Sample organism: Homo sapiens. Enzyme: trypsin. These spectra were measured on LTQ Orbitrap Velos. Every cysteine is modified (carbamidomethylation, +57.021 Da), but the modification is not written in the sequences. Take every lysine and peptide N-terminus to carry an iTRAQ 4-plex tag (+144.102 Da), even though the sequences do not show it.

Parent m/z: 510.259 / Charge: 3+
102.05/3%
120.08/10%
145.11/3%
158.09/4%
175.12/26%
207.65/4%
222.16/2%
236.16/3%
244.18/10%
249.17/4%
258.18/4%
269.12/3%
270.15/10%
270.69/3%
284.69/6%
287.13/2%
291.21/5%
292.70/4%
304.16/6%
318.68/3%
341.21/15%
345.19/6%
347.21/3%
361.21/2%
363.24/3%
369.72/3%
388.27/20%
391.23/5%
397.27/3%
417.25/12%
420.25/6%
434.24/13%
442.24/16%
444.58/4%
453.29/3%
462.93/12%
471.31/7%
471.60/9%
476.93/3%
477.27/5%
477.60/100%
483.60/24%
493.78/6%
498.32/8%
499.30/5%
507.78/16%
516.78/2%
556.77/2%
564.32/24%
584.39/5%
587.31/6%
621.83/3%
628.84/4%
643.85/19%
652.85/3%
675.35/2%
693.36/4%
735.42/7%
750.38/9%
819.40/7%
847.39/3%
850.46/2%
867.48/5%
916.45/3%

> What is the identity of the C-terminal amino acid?
R (arginine).

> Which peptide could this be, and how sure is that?
IRTPS[+79.9663]GEFLER - 0.90; IRT[+79.9663]PSGEFLER - 0.10
Localization is not certain.

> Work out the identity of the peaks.
immonium E (102.05), immonium F (120.08), cleaved tag (145.11), y1-NH3 (158.09), y1 (175.12), b2 2+ (207.65), b3-H2O 2+ (249.17), b3 2+ (258.18), y2-NH3 (287.13), y2 (304.16), b5-H3PO4 2+ (341.21), b6-H3PO4 2+ (369.72), b2-NH3 (397.27), y3 (417.25), b7-H3PO4 2+ (434.24), precursor-H3PO4 3+ (477.60), b3-NH3 (498.32), b8-H3PO4 2+ (507.78), b8 2+ (556.77), y4 (564.32), y10-H3PO4 2+ (587.31), b10-H3PO4 2+ (628.84), y5-H2O (675.35), y5 (693.36), y6 (750.38), b7-H3PO4 (867.48), y8-H3PO4 (916.45)

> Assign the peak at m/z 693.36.
m/z 693.36 is due to y5, that is, the last 5 residues (EFLER), charge 1+.

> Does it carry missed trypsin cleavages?
1 found, after R2.

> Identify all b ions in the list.
b2, b3 and b8.